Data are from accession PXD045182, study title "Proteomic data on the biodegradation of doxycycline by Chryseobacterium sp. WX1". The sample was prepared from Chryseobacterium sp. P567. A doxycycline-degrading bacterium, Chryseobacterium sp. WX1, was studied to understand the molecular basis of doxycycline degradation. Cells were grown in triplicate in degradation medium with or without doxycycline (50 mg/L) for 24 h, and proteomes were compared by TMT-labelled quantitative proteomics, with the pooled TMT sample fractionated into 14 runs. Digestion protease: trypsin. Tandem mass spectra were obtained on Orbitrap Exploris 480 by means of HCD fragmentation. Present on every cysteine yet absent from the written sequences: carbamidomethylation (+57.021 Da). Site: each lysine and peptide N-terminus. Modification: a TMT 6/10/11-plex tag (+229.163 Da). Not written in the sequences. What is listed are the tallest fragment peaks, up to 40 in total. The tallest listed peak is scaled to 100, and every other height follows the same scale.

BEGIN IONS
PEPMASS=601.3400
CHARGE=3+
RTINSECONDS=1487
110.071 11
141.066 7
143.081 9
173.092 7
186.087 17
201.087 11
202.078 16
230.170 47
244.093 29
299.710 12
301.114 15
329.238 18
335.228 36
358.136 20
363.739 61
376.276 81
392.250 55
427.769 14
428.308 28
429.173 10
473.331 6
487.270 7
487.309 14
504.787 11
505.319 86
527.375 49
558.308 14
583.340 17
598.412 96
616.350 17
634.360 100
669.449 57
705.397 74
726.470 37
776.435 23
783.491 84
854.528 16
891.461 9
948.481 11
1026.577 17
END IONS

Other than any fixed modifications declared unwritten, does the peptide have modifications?
Modifications to report: none.

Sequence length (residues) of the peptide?
Length: 15 residues.

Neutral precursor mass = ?
Evaluating 3 × (m/z − 1.00728) gives 1800.998 Da.

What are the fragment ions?
143.081 = int AA, 173.092 = int AE-CO, 186.087 = int AGG, 201.087 = int AE, 230.170 = whole tag, 244.093 = int AGD, 301.114 = int GAGD, 329.238 = b(1), 376.276 = y(1), 428.308 = b(2), 487.309 = y(2)-H2O, 505.319 = y(2), 527.375 = b(3), 598.412 = b(4), 616.350 = y(3)-H2O, 634.360 = y(3), 669.449 = b(5), 705.397 = y(4), 726.470 = b(6), 776.435 = y(5), 783.491 = b(7), 854.528 = b(8), 891.461 = y(6), 948.481 = y(7), 1026.577 = b(10)

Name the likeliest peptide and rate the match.
- VVVAAGGAGDAAEEK | 0.99

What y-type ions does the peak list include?
y1, y2, y3, y4, y5, y6 and y7.

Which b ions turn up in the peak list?
b1, b2, b3, b4, b5, b6, b7, b8 and b10.

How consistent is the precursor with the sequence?
With a calculated m/z of 601.3402, the error comes to -0.3 ppm.

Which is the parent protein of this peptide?
Large ribosomal subunit protein bL12 (rplL, A0A411DIF4, Chryseobacterium indologenes), residues 39 to 53.